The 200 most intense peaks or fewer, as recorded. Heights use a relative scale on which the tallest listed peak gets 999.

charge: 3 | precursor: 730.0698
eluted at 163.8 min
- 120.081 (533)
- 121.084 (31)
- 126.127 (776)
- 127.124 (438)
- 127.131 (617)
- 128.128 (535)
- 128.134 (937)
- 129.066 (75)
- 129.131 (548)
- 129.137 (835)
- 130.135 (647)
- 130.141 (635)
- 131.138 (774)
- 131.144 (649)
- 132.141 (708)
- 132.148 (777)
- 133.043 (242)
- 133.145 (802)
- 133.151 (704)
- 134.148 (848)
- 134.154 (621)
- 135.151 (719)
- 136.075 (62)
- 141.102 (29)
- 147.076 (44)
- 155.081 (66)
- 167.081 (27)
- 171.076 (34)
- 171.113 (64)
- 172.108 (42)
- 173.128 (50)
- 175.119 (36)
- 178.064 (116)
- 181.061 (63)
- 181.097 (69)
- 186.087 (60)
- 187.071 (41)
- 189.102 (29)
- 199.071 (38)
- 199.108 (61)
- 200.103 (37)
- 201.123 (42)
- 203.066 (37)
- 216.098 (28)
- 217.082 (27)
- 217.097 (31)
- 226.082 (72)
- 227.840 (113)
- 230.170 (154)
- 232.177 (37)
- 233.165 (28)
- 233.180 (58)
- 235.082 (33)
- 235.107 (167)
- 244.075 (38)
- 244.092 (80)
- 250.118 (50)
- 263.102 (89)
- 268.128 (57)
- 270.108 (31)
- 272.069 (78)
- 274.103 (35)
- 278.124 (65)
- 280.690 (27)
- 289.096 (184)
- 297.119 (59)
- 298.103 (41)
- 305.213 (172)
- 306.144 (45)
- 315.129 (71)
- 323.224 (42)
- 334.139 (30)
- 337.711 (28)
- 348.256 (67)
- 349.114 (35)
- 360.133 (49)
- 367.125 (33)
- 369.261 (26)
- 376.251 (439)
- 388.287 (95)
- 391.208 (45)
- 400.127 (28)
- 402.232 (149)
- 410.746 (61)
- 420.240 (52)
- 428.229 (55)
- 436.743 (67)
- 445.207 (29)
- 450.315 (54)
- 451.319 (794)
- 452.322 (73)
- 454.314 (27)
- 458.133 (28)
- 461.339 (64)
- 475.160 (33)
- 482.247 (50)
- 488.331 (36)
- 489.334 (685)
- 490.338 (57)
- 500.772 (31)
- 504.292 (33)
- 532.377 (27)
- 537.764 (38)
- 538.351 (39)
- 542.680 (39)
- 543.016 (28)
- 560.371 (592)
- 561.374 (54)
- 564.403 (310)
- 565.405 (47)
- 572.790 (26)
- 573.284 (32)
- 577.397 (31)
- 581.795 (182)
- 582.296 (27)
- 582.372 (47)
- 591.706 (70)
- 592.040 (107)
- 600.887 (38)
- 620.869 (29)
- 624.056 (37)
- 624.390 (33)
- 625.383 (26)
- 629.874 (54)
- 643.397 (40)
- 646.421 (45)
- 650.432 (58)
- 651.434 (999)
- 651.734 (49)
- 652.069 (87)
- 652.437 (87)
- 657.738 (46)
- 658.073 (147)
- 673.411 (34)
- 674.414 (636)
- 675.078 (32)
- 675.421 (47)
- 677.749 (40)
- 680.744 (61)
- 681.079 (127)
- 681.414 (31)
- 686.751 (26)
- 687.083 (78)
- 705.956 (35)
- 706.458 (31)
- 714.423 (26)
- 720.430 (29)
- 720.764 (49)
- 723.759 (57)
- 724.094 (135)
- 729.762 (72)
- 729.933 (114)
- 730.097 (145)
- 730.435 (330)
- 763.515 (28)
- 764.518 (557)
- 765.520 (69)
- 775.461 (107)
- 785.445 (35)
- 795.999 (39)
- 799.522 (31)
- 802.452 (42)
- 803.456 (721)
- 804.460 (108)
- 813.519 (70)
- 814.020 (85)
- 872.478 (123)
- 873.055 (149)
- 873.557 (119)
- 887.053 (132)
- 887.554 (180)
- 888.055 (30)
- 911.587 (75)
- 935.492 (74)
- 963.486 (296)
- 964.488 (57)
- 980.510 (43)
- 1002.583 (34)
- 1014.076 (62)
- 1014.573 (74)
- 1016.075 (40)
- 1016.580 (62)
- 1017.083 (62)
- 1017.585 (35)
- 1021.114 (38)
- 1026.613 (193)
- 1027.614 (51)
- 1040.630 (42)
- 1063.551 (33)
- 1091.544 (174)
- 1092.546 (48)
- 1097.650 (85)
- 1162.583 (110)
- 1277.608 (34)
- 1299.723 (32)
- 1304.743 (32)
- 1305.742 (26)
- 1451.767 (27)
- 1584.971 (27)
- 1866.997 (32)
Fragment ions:
| m/z | ion |
|---|---|
| 120.081 | imm. F |
| 121.084 | imm. F+i |
| 126.127 | reporter |
| 127.124 | reporter |
| 127.131 | reporter |
| 128.128 | reporter |
| 128.134 | reporter |
| 129.131 | reporter |
| 129.137 | reporter |
| 130.135 | reporter |
| 130.141 | reporter |
| 131.138 | reporter |
| 131.144 | reporter |
| 132.141 | reporter |
| 132.148 | reporter |
| 133.043 | imm. C(cam) |
| 133.145 | reporter |
| 133.151 | reporter |
| 134.148 | reporter |
| 134.154 | reporter |
| 135.151 | reporter |
| 172.108 | int. QA-CO |
| 173.128 | int. IS-CO |
| 186.087 | int. AN |
| 187.071 | int. AN(+0.98) |
| 200.103 | int. QA |
| 201.123 | int. IS |
| 216.098 | int. NE-CO |
| 226.082 | int. NE-H2O |
| 235.107 | int. N(+0.98)F-CO |
| 244.092 | int. NE |
| 263.102 | int. N(+0.98)F |
| 289.096 | int. C(+57.02)Q |
| 297.119 | int. ANE-H2O |
| 305.213 | whole tag |
| 315.129 | int. ANE |
| 334.139 | int. AN(+0.98)F |
| 348.256 | a_1 |
| 360.133 | int. C(+57.02)QA |
| 376.251 | b_1 |
| 451.319 | y_1 |
| 452.322 | y_1+i |
| 461.339 | a_2 |
| 475.160 | int. ANEC(+57.02) |
| 489.334 | b_2 |
| 490.338 | b_2+i |
| 532.377 | a_3 |
| 560.371 | b_3 |
| 561.374 | b_3+i |
| 564.403 | y_2 |
| 565.405 | y_2+i |
| 646.421 | a_4 |
| 651.434 | y_3 |
| 652.437 | y_3+i |
| 674.414 | b_4 |
| 675.421 | b_4+i |
| 764.518 | y_4 |
| 765.520 | y_4+i |
| 775.461 | a_5 |
| 785.445 | b_5-H2O |
| 803.456 | b_5 |
| 804.460 | b_5+i |
| 911.587 | y_5 |
| 935.492 | a_6 |
| 963.486 | b_6 |
| 964.488 | b_6+i |
| 1026.613 | y_6 |
| 1027.614 | y_6+i |
| 1063.551 | a_7 |
| 1091.544 | b_7 |
| 1092.546 | b_7+i |
| 1097.650 | y_7 |
| 1162.583 | b_8 |
| 1277.608 | b_9 |
Assignment: (+304.21)-AIANEC(+57.02)QAN(+0.98)FISIK(+304.21)
How sure: 99%
Molecular formula: C84[13C]14H160N20[15N]4O29S
Precursor error: +1.0 ppm
Share of listed intensity explained: 76%
Bond coverage: 13 of 13
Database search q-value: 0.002
Source protein: Transitional endoplasmic reticulum ATPase (VCP, P55072)
Protein positions: 530-543
Observed mass: 2187.188 Da
Order not shown by the fragments: none

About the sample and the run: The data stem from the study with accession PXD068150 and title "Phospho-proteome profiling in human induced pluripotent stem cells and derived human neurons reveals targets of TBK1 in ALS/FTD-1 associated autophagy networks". The specimen is from Homo sapiens. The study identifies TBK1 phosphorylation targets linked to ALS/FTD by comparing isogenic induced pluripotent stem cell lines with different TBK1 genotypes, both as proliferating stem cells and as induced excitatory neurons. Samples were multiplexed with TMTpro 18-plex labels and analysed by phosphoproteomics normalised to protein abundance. The sample: method: TMTpro 18-plex, Orbitrap HCD MS2. Digest: trypsin. The fragmentation method was HCD.